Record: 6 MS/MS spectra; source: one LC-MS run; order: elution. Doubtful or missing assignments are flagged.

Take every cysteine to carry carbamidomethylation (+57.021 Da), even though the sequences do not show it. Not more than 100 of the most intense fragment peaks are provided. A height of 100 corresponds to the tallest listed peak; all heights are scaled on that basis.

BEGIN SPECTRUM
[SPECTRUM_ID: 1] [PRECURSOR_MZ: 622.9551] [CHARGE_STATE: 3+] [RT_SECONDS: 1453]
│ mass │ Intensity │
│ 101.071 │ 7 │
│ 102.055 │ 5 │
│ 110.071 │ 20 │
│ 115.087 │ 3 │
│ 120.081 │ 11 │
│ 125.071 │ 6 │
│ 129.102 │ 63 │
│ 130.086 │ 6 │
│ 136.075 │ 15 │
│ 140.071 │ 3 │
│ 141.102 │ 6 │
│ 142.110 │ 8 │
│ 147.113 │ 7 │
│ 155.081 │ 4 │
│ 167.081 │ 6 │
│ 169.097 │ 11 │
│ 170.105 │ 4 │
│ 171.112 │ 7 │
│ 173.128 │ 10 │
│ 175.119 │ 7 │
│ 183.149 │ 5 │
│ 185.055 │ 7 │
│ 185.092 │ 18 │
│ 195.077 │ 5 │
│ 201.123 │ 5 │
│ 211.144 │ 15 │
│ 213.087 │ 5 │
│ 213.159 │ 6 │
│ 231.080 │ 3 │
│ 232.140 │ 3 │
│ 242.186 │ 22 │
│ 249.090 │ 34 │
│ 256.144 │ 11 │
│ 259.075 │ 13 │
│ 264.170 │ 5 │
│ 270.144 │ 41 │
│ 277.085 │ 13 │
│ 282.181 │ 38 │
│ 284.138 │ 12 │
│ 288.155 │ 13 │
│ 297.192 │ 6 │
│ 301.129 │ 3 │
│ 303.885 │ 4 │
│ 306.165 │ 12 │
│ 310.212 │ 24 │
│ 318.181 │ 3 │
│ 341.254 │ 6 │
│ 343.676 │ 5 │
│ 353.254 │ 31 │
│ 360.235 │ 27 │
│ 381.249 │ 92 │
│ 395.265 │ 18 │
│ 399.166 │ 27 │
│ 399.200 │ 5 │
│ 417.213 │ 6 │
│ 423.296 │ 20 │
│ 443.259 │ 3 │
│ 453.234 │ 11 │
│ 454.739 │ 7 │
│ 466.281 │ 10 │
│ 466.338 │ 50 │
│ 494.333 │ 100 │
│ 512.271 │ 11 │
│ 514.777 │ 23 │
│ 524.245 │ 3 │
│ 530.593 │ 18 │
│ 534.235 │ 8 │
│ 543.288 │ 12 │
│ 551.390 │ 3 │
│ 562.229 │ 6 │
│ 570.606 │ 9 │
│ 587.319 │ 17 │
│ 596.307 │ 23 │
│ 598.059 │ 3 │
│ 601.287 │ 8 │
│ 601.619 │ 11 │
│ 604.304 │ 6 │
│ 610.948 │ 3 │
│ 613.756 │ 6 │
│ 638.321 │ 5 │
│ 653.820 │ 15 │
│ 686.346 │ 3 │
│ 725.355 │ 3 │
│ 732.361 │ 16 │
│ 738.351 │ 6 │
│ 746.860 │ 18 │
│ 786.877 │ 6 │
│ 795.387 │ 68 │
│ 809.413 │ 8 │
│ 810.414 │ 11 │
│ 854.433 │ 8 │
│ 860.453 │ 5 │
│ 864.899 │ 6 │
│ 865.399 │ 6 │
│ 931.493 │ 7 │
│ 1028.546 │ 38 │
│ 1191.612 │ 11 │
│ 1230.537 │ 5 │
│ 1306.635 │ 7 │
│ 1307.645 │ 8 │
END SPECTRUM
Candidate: M(ox)EPWDYPAKQEDKGR at M+1
P(correct): 0.99
Could also be: none found
Explained peaks: 101.071 imm. Q, 102.055 imm. E, 136.075 imm. Y, 175.119 y1, 213.087 b2-CH4SO, 232.140 y2, 249.090 a2, 259.075 b2-H2O, 277.085 b2, 297.192 PAK internal, 360.235 y3, 399.166 PWD internal, 514.777 y9++, 530.593 y13+++, 562.229 PWDY internal, 596.307 y10++, 601.287 precursor-CH4SO+++, 601.619 precursor-CH4SO+++ M+1, 604.304 y5, 653.820 y11++, 732.361 y6, 738.351 y12-NH3++, 746.860 y12++, 786.877 y13-NH3++, 795.387 y13++, 860.453 y7, 931.493 y8, 1028.546 y9, 1191.612 y10, 1306.635 y11, 1307.645 y11 M+1

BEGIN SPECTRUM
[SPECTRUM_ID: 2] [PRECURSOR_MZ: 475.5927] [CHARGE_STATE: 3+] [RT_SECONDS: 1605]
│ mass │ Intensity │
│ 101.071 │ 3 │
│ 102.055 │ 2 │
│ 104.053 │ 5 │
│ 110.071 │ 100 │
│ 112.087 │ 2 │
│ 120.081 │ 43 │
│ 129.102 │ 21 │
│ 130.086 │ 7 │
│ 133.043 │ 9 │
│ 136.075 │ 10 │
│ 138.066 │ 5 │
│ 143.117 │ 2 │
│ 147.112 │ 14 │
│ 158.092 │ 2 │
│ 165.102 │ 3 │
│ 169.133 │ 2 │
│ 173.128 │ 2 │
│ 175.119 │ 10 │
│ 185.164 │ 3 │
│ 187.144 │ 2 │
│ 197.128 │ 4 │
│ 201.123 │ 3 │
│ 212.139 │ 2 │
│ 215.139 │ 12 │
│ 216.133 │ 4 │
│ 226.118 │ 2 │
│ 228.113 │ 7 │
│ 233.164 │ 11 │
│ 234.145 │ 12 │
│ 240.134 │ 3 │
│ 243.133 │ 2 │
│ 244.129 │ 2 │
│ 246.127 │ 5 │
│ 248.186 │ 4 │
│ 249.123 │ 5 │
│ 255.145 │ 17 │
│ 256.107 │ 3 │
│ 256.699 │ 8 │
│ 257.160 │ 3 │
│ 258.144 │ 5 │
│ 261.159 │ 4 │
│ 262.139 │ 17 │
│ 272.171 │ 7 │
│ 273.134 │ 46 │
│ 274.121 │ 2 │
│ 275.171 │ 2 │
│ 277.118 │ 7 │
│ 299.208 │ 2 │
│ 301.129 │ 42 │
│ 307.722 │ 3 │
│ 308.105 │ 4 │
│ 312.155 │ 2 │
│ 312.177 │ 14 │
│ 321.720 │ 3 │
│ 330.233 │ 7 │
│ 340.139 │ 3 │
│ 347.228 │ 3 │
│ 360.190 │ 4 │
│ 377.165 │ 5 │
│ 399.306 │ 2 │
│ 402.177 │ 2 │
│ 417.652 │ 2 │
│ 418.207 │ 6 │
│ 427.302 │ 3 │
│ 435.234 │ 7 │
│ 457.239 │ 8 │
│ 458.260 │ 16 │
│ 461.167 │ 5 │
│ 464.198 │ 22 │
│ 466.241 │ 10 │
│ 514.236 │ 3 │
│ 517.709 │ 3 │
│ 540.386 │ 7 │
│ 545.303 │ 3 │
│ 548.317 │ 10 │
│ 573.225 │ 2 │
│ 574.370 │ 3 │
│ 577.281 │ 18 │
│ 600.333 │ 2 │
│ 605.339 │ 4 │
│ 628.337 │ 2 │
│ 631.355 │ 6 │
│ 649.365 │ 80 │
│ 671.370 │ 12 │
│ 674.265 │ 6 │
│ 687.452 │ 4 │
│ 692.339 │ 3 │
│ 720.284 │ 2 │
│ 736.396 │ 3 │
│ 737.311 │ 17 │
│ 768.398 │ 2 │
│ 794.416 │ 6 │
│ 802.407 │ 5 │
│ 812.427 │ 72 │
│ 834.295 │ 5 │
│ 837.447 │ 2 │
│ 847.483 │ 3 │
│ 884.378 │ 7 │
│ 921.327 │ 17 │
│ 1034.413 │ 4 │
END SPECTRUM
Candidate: KKAVLFCLSDDK at M+1
P(correct): 0.99
Could also be: none found
Explained peaks: 120.081 imm. F, 129.102 b2++, 130.086 y1-NH3, 133.043 imm. C(cam), 147.112 y1, 244.129 y2-H2O, 262.139 y2, 299.208 KAV internal, 377.165 y3, 399.306 a4, 427.302 b4, 464.198 y4, 540.386 b5, 577.281 y5, 687.452 b6, 720.284 y6-NH3, 737.311 y6, 847.483 b7, 884.378 y7

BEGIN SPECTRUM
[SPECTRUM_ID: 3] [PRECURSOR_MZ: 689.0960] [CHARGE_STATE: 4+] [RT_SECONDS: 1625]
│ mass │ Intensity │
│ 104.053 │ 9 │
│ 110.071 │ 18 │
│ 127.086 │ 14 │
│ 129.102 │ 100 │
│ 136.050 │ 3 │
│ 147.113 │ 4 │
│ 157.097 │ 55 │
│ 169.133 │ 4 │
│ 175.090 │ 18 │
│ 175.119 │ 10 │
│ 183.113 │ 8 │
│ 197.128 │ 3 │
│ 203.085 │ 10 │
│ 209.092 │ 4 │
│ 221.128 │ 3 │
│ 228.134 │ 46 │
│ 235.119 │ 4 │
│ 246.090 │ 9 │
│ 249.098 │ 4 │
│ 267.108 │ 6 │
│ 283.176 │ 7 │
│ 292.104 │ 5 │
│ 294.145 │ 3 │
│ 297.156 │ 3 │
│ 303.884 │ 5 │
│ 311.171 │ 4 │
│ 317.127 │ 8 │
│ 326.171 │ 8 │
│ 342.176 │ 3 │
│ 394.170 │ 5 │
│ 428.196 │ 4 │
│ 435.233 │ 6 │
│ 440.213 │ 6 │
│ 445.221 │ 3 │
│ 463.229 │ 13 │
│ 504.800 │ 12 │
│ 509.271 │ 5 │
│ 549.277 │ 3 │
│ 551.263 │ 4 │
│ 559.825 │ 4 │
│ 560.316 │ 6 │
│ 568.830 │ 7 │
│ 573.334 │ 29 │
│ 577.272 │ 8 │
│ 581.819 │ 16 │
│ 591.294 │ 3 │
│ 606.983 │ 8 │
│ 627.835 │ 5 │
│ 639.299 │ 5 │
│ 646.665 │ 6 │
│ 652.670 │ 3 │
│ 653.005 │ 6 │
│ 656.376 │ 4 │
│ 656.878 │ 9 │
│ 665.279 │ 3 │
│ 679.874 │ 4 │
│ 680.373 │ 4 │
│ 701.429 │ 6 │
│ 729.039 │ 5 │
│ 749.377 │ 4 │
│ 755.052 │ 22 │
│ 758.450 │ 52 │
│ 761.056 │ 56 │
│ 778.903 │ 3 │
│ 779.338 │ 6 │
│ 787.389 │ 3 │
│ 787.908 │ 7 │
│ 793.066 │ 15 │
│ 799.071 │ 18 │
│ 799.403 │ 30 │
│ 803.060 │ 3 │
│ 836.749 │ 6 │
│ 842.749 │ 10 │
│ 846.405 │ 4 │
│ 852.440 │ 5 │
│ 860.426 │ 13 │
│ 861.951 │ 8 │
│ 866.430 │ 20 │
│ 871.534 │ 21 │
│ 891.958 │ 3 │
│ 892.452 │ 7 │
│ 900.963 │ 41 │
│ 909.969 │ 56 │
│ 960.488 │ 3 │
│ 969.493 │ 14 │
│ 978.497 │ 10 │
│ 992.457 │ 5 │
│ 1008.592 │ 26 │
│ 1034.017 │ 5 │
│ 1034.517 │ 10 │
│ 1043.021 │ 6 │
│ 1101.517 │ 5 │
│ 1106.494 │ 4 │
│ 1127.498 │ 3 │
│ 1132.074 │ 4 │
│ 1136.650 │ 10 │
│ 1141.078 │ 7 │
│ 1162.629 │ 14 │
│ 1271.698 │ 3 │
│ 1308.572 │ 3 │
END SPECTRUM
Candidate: GVAMNPVEHPFGGGNH(ox)QHIGKPSTIR
P(correct): 0.65
Could also be: GVAMNPVEHP(ox)FGGGNHQHIGKPSTIR - 0.05; other - 0.30
Same sequence; the site is what is uncertain.
Explained peaks under the best match: 104.053 imm. M, 110.071 imm. H, 129.102 a2, 157.097 b2, 169.133 PV-CO internal, 175.090 AM-CO internal, 175.119 y1, 197.128 PV internal, 203.085 AM internal, 228.134 b3, 235.119 HP internal, 246.090 MN internal, 249.098 EH-H2O internal, 267.108 EH internal, 283.176 GKP internal, 311.171 NPV internal, 317.127 AMN internal, 326.171 PVE internal, 440.213 NPVE internal, 463.229 PVEH internal, 504.800 y9++, 559.825 y10-H2O++, 560.316 y10-NH3++, 568.830 y10++, 573.334 y5, 606.983 y17+++, 652.670 y18+++, 653.005 y18+++ M+1, 701.429 y6, 758.450 y7, 761.056 y21+++, 778.903 y15-H2O++, 787.908 y15++, 799.071 y22+++, 799.403 y22+++ M+1, 842.749 y23+++, 852.440 y16-H2O++, 860.426 b25+++, 866.430 y24+++, 871.534 y8, 900.963 y17-H2O++, 909.969 y17++, 969.493 y18-H2O++, 978.497 y18++, 1008.592 y9, 1034.017 y19-H2O++, 1034.517 y19-H2O++ M+1, 1043.021 y19++, 1132.074 y21-H2O++, 1136.650 y10, 1141.078 y21++, 1271.698 y11-H2O

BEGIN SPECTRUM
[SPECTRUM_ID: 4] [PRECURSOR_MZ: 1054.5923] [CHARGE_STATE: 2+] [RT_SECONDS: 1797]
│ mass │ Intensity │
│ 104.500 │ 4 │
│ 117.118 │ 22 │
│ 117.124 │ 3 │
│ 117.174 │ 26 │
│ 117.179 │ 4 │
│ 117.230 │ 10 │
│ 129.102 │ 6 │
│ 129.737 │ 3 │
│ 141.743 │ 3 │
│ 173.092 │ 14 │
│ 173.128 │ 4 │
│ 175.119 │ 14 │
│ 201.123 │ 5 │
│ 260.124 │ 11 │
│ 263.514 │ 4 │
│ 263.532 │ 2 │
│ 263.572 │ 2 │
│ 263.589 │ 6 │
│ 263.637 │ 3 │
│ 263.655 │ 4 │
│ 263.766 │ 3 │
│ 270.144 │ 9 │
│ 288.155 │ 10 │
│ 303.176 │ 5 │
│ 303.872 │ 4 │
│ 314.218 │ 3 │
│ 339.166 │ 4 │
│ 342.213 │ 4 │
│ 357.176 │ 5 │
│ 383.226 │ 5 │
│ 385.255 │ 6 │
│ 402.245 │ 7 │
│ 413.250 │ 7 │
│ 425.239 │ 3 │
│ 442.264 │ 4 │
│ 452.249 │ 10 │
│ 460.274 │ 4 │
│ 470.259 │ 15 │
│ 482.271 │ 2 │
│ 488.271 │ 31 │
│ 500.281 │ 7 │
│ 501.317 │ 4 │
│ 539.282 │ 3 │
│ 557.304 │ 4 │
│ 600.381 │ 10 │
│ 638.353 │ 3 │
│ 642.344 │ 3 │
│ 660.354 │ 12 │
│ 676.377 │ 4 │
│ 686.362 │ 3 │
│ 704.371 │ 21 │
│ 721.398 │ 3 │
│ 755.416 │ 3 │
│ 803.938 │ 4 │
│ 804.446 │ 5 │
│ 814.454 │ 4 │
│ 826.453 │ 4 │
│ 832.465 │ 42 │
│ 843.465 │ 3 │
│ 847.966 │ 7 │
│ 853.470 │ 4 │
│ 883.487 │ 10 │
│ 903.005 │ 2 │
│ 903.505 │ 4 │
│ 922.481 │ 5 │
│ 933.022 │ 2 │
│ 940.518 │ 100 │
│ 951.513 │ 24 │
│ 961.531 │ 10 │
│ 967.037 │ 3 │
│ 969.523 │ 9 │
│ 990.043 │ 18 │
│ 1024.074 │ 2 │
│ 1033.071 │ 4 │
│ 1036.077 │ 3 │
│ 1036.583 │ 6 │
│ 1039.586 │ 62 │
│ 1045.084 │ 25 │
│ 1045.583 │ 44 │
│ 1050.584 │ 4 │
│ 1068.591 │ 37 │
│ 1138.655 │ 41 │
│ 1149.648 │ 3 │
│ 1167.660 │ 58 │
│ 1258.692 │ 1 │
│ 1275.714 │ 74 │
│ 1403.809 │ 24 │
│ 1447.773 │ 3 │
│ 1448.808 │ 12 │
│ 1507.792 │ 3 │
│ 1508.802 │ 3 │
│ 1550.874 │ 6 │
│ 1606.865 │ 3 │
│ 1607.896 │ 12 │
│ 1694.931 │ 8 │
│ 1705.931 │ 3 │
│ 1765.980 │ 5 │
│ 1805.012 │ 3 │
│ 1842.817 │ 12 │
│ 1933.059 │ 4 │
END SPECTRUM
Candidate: KGGVASGFKHVVPNEVVVQR at M+1
P(correct): 0.99
Could also be: none found
Explained peaks: 175.119 y1, 303.176 y2, 314.218 a4, 342.213 b4, 385.255 a5, 402.245 y3, 413.250 b5, 482.271 b6-H2O, 500.281 b6, 501.317 y4, 539.282 PNEVV internal, 557.304 b7, 600.381 y5, 638.353 PNEVVV internal, 676.377 a8, 686.362 b8-H2O, 704.371 b8, 803.938 b16++, 804.446 y14++, 814.454 b9-H2O, 832.465 b9, 843.465 y7, 847.966 y15++, 853.470 b17++, 883.487 y16++, 903.005 b18++, 903.505 b18++ M+1, 933.022 y17++, 940.518 y8, 951.513 b10-H2O, 961.531 y18++, 967.037 b19++, 969.523 b10, 990.043 y19++, 1039.586 y9, 1045.084 precursor-H2O++, 1045.583 precursor-NH3++, 1050.584 b11-H2O, 1068.591 b11, 1138.655 y10, 1149.648 b12-H2O, 1167.660 b12, 1258.692 y11-NH3, 1275.714 y11, 1403.809 y12, 1507.792 b15, 1508.802 b15 M+1, 1550.874 y13, 1606.865 b16, 1607.896 y14, 1694.931 y15, 1705.931 b17, 1765.980 y16, 1805.012 b18, 1933.059 b19

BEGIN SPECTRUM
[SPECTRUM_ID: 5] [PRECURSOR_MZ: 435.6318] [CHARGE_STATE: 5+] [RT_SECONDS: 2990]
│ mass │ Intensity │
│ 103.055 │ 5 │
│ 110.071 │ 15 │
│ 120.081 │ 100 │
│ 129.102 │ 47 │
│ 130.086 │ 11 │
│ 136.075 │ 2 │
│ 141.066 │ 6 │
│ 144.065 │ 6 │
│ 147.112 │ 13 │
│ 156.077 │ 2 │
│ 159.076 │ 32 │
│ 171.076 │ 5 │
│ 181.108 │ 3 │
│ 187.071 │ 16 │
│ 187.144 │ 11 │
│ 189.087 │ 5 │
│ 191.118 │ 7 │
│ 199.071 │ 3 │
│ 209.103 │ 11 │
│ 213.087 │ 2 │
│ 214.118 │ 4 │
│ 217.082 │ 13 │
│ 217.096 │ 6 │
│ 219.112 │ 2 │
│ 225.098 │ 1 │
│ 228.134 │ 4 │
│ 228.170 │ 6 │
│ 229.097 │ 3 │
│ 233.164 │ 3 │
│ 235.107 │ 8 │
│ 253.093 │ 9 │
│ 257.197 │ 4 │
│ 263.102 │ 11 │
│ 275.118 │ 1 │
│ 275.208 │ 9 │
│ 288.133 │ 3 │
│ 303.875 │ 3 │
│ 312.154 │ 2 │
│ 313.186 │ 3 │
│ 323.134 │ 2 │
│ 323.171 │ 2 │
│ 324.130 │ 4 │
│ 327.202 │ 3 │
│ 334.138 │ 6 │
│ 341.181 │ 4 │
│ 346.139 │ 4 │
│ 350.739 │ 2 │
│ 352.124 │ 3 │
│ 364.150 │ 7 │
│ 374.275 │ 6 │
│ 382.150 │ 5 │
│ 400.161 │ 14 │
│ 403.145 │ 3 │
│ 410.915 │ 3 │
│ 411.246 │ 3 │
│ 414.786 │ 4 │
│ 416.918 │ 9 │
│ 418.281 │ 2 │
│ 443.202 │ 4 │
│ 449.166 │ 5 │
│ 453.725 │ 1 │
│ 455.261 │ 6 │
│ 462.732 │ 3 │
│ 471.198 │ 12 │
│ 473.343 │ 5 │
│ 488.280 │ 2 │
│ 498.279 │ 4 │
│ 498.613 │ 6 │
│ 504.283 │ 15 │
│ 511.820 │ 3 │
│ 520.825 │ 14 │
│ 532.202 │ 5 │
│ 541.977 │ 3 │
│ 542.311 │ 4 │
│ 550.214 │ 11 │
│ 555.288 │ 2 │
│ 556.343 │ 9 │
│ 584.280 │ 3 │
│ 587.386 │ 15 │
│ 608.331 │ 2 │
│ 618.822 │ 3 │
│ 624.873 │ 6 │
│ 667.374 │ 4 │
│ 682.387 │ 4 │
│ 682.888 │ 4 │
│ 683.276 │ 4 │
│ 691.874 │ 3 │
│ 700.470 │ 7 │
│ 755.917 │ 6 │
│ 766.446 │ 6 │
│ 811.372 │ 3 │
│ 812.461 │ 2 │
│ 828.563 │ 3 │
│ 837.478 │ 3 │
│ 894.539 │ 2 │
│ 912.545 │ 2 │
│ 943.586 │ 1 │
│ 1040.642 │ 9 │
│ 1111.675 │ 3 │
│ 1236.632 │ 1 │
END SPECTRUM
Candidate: DAFDTLFDHAPDKLNVVKK at M+1
P(correct): 0.99
Could also be: none found
Explained peaks: 110.071 imm. H, 120.081 imm. F, 129.102 y1-H2O, 130.086 y1-NH3, 147.112 y1, 159.076 a2, 181.108 HA-CO internal, 187.071 b2, 189.087 DT-CO internal, 191.118 AF-CO internal, 199.071 DT-H2O internal, 209.103 HA internal, 213.087 PD internal, 214.118 NV internal, 217.082 DT internal, 219.112 AF internal, 225.098 DH-CO internal, 228.134 LN internal, 228.170 VK internal, 235.107 FD-CO internal, 253.093 DH internal, 257.197 y2-H2O, 263.102 FD internal, 275.208 y2, 313.186 NVV internal, 324.130 DHA internal, 327.202 LNV internal, 334.138 b3, 341.181 PDK internal, 346.139 FDT-H2O internal, 350.739 y6++, 364.150 FDT internal, 374.275 y3, 400.161 FDH internal, 414.786 y7++, 416.918 y11+++, 449.166 b4, 455.261 y12+++, 471.198 FDHA internal, 473.343 y4, 504.283 y13+++, 511.820 y9-H2O++, 520.825 y9++, 532.202 b5-H2O, 541.977 y14+++, 542.311 y14+++ M+1, 550.214 b5, 556.343 y10++, 587.386 y5, 624.873 y11++, 667.374 PDKLNV internal, 682.387 y12++, 682.888 y12++ M+1, 700.470 y6, 755.917 y13++, 812.461 y14++, 828.563 y7, 943.586 y8, 1040.642 y9, 1111.675 y10

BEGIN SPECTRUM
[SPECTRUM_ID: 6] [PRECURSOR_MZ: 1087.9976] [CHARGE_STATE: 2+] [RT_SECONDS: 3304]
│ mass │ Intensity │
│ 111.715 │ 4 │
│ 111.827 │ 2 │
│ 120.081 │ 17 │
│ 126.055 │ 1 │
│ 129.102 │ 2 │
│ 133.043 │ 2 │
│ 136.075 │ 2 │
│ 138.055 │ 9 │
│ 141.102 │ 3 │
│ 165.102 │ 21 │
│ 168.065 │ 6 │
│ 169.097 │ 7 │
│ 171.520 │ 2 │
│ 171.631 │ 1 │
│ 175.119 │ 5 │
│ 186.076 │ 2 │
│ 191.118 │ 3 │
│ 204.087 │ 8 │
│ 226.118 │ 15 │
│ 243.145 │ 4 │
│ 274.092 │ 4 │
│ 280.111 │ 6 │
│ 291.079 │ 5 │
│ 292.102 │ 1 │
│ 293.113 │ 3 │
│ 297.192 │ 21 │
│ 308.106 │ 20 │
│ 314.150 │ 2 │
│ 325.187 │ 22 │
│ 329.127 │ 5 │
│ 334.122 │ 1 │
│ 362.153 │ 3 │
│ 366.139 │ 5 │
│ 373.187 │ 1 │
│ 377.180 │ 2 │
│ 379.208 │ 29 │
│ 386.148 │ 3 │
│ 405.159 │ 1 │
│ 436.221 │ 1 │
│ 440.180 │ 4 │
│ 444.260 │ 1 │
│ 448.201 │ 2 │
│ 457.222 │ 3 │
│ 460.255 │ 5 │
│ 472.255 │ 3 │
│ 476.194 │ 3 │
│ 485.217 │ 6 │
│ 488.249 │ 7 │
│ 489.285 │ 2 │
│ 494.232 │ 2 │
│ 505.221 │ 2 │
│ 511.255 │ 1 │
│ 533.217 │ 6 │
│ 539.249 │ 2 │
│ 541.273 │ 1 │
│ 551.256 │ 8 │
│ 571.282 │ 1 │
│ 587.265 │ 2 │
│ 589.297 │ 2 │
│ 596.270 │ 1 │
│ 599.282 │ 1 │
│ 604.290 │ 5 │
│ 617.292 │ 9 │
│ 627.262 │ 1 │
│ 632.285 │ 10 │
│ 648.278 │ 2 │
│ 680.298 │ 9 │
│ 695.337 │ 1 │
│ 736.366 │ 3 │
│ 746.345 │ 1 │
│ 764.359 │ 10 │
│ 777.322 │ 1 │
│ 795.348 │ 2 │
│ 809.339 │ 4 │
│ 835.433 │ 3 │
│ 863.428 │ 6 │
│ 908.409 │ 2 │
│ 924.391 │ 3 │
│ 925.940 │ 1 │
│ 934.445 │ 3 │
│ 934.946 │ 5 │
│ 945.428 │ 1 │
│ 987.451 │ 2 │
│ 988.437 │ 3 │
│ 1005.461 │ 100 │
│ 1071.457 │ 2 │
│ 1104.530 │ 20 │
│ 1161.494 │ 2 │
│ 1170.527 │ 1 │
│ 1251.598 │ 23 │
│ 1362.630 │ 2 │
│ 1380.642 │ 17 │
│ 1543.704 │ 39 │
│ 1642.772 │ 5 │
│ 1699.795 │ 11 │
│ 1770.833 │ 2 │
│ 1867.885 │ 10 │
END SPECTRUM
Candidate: FCPAGVYEFVPVEQ(deam)GDGFR
P(correct): 0.99
Could also be: none found
Explained peaks: 120.081 imm. F, 133.043 imm. C(cam), 136.075 imm. Y, 141.102 PA-CO internal, 169.097 PA internal, 175.119 y1, 226.118 PAG internal, 280.111 a2, 293.113 YE internal, 308.106 b2, 325.187 PAGV internal, 329.127 CPA internal, 379.208 y3, 386.148 CPAG internal, 405.159 b3, 440.180 YEF internal, 448.201 a4, 476.194 b4, 488.249 PAGVY internal, 494.232 y4, 505.221 a5, 533.217 b5, 539.249 VYEF internal, 551.256 y5, 604.290 a6, 617.292 y11-H2O++, 627.262 PVEQ(deam)GD internal, 632.285 b6, 680.298 y6, 795.348 b7, 809.339 y7, 908.409 y8, 924.391 b8, 925.940 y17-NH3++, 934.445 y17++, 934.946 y17++ M+1, 987.451 y9-H2O, 988.437 y9-NH3, 1005.461 y9, 1071.457 b9, 1104.530 y10, 1170.527 b10, 1251.598 y11, 1362.630 y12-H2O, 1380.642 y12, 1543.704 y13, 1642.772 y14, 1699.795 y15, 1770.833 y16, 1867.885 y17

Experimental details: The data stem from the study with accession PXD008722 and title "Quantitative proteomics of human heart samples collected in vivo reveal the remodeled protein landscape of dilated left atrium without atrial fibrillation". Organism(s): Homo sapiens. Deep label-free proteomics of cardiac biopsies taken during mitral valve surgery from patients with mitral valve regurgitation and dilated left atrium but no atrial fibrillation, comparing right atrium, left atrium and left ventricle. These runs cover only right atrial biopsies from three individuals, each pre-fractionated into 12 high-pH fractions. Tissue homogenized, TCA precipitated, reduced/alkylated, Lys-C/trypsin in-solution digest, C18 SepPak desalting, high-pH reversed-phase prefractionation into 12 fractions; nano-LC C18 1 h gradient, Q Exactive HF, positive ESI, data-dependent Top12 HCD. Proteins were subjected to digestion with trypsin. MS2 fragmentation method: HCD.